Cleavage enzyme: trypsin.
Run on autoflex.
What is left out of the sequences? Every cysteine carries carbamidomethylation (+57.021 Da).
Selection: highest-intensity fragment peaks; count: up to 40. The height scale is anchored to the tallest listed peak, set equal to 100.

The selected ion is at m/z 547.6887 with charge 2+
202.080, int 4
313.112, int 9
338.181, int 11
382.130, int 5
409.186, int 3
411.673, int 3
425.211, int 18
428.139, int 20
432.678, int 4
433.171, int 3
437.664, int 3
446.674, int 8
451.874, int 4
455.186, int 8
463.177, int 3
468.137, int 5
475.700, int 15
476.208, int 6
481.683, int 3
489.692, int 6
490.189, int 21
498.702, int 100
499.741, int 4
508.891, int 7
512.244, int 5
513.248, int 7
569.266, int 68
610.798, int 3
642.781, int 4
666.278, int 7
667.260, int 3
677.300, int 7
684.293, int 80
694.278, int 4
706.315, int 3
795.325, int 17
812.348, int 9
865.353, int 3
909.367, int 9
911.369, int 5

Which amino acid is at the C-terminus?
Arginine, i.e. R.

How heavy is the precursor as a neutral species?
That works out to 1093.363 Da: (m/z − 1.00728) × 2.

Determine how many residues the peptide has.
The peptide is 9 residues long.

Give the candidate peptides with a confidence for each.
DS(ph)QDGSSYR
Confidence: 0.99

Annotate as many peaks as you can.
313.11: b3-H3PO4 | 338.18: y2 | 425.21: y3 | 428.14: b4-H3PO4 | 498.70: prec-H3PO4 2+ | 512.24: y4 | 569.27: y5 | 666.28: y6-H2O | 667.26: y6-NH3 | 684.29: y6 | 795.33: y7-NH3 | 812.35: y7

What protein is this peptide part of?
LIM and SH3 domain protein 1 (LASP1, Q14847), residues 145 to 153.